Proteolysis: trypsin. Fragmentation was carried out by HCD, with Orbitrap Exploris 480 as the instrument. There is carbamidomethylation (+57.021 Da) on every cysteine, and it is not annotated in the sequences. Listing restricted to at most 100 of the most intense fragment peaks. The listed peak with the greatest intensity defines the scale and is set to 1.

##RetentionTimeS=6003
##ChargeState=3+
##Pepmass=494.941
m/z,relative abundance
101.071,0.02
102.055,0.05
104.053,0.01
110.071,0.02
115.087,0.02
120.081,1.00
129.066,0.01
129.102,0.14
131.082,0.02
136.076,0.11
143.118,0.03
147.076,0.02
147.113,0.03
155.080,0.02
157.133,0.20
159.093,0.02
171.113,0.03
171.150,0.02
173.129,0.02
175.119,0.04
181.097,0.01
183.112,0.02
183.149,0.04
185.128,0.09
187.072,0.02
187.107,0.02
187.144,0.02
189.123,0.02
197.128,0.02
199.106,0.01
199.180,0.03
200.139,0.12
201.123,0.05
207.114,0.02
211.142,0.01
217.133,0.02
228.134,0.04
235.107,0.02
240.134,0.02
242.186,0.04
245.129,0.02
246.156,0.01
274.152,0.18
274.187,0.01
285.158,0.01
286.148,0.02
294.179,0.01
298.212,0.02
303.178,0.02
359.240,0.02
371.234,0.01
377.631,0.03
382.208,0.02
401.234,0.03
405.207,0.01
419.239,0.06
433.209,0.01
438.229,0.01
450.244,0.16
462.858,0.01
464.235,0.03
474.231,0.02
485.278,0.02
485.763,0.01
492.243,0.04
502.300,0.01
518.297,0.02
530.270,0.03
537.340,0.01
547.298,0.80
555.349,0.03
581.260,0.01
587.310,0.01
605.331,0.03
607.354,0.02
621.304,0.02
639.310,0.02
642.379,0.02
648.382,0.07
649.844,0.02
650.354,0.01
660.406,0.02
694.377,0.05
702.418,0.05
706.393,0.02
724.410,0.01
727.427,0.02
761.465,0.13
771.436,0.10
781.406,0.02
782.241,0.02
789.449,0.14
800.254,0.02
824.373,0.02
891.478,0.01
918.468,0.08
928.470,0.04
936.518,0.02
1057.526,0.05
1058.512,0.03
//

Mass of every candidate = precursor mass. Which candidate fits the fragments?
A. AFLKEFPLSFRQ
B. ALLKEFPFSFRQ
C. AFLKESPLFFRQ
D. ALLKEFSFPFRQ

D

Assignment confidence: secure, 99%
Assignments:
101.071,imm(Q)
102.055,imm(E)
120.081,imm(F)
129.066,y1-H2O
147.076,y1
157.133,a2
185.128,b2
207.114,int. FS-CO
217.133,int. FP-CO
235.107,int. FS
242.186,int. LK
245.129,int. FP
274.152,y4²⁺
286.148,y2-NH3
298.212,b3
303.178,y2
450.244,y3
492.243,int. KEFS
518.297,int. LKEF
530.270,y4-NH3
537.340,b5-H2O
547.298,y4
555.349,b5
649.844,y10²⁺
702.418,b6
706.393,y11²⁺
771.436,b7-H2O
781.406,y6
789.449,b7
928.470,y7
936.518,b8